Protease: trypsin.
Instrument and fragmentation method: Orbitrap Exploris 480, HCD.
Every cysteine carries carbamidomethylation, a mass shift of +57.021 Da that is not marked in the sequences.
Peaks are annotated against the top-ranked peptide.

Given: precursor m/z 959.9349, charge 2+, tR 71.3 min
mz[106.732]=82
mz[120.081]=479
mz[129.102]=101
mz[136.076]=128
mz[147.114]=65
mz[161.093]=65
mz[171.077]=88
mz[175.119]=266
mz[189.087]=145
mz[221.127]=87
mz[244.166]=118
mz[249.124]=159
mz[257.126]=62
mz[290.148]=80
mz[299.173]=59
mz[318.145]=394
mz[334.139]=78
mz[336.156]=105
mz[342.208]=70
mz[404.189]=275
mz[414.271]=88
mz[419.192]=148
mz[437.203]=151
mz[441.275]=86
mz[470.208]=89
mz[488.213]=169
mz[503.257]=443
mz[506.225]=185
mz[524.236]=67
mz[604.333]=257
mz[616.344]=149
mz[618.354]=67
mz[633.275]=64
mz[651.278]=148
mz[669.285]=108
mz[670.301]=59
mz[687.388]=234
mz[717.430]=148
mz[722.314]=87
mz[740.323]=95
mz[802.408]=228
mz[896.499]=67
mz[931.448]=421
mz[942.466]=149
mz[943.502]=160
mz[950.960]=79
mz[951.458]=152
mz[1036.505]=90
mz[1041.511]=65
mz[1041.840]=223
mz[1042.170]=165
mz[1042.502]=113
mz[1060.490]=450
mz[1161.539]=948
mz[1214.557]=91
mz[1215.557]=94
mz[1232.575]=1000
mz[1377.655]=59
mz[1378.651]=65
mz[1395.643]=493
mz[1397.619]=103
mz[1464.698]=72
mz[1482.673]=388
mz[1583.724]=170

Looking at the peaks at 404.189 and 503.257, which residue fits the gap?
The separation is 99.068, consistent with valine (V) at residue mass 99.068.

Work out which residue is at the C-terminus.
Arginine, R.

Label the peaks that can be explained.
{"y(1)": 175.119, "y(2)": 290.148, "y(3)": 404.189, "y(4)": 503.257, "y(5)": 616.344, "y(7)": 802.408, "y(8)": 931.448, "y(9)": 1060.490, "y(10)": 1161.539, "y(11)": 1232.575, "y(12)": 1395.643, "y(13)": 1482.673, "y(14)": 1583.724, "b(2)": 189.087, "b(3)": 336.156, "b(4)": 437.203, "b(5)": 524.236, "y(11)-18": 1214.557, "y(11)-17": 1215.557, "b(2)-18": 171.077, "b(3)-18": 318.145, "b(4)-18": 419.192, "b(5)-18": 506.225, "b(6)-18": 669.285, "b(7)-18": 740.323, "a(2)": 161.093, "TF-28 internal": 221.127, "TF internal": 249.124, "Imm-F": 120.081, "Imm-Y": 136.076}

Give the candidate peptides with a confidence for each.
STFTSYATEEDAIVNDR
ID confidence: 99%
Close rivals: none